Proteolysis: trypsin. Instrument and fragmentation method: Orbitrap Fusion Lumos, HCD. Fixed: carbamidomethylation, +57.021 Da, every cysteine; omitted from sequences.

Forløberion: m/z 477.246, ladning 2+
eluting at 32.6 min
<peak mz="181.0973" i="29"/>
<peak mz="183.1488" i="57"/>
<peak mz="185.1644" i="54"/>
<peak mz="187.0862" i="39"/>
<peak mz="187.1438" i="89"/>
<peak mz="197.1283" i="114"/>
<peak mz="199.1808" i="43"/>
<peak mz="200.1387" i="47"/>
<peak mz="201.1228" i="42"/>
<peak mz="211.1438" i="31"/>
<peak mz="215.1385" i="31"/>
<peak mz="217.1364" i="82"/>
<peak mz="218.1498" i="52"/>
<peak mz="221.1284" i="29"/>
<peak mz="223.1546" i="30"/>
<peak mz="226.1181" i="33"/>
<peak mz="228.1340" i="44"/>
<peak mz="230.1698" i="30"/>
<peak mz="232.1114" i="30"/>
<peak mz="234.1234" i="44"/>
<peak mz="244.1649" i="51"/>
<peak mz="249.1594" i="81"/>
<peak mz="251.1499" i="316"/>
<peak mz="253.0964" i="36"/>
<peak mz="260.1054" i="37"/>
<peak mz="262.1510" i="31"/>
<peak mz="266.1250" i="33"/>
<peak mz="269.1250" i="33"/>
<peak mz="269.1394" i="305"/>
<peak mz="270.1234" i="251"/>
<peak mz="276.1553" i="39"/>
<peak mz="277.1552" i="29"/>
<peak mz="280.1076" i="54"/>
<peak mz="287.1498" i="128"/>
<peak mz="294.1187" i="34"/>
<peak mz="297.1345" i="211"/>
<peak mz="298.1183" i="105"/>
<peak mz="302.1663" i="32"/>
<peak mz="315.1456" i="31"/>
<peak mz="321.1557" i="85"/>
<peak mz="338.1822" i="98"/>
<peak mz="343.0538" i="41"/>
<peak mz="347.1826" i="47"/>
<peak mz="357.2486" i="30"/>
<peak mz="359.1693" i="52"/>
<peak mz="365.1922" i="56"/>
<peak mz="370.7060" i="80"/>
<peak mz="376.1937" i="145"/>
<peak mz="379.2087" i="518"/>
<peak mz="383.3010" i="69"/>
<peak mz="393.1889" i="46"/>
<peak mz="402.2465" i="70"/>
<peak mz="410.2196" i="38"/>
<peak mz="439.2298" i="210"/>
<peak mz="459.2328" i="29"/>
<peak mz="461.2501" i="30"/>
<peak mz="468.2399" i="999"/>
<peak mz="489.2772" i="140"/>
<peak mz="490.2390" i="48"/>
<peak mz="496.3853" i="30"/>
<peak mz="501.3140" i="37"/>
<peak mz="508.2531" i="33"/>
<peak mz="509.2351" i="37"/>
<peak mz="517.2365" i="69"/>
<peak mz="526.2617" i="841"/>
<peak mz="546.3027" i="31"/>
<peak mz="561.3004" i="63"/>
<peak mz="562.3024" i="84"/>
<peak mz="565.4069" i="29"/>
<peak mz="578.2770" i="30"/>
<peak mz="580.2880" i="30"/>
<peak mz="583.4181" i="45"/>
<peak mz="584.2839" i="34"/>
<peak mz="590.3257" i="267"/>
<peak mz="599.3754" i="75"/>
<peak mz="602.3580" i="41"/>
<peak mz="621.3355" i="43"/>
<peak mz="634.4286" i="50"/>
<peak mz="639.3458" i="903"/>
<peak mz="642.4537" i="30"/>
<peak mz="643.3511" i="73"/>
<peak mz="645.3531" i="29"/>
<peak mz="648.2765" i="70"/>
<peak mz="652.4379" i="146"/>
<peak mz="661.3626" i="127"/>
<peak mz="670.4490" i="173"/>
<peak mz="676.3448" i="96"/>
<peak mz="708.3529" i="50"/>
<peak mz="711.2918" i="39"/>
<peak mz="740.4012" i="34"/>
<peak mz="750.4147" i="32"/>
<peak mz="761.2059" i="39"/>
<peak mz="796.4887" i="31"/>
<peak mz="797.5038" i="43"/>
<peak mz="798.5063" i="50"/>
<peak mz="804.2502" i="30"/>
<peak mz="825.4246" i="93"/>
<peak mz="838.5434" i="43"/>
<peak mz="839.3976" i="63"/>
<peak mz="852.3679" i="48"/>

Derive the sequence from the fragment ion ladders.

From precursor m/z 477.246 and charge 2+, the neutral mass comes to 952.477 Da.

Take water plus a proton (19.018) as the start and read the y series from the C-terminus:
y2 338.1822: +319.1644 = a gap that could be R + Y
y3 439.2298: +101.0476 = T
y4 526.2617: +87.0319 = S
y5 639.3458: +113.0841 = L/I
y6 825.4246: +186.0788 = W
Last y -> MH+ (whole peptide): 128.06 = Q

Reading, N- to C-terminus: QWLST(319.1644 Da) (unresolved stretches are given as masses). L is written for L/I.

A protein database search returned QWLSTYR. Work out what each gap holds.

YR weighs 319.164, for the gap of 319.1644.
The whole peptide comes to 952.477 Da, against 952.477 measured.

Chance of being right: 99%
Matched peaks: 287.15 = a2, 297.13 = b2-H2O, 298.12 = b2-NH3, 315.15 = b2, 321.16 = y2-NH3, 338.18 = y2, 410.22 = b3-H2O, 439.23 = y3, 468.24 = p-H2O++, 508.25 = y4-H2O, 509.24 = y4-NH3, 526.26 = y4, 621.34 = y5-H2O, 639.35 = y5, 825.42 = y6